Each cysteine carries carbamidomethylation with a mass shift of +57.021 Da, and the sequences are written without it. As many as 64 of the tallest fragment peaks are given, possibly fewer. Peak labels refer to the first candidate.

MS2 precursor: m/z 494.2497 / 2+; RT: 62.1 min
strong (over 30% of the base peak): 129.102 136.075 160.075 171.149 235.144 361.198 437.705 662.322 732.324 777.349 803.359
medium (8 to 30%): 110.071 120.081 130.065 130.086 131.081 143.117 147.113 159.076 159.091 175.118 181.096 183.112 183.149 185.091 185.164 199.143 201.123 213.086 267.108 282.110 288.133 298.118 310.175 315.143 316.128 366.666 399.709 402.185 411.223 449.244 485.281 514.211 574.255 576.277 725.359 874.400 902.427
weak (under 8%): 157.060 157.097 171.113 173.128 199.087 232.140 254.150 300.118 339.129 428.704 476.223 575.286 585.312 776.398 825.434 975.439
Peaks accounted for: 136.075 imm Y, 235.144 a2, 129.102 y1-18, 725.359 y5, 147.113 y1, 159.091 imm W, 411.223 y3, 310.175 y2, 130.086 y1-17
Likeliest peptide: YVWQTYK
Match confidence: 0.95
Formula: C49H66N10O12; Precursor mass error: -1.3 ppm; Intensity explained: 18%; Backbone bonds with an ion: 4 of 6; Precursor neutral mass: 986.485 Da

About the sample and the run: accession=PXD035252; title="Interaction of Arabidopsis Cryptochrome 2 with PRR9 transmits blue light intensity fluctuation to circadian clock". This one is from Arabidopsis thaliana. Recorded for this sample: genotype: PRR9:PRR9-GFP transgenic; material: seedlings; treatment: blue light 40 µmol m-2 s-1; time: 5 h blue light from ZT0 (ZT5); medium: MS medium with 3% sucrose; extract: GFP-Trap immunoprecipitation of PRR9-GFP, on-bead trypsin digest. The proteins underwent trypsin digestion. Mass spectrometer: Orbitrap Fusion Lumos. Fragmentation method: HCD.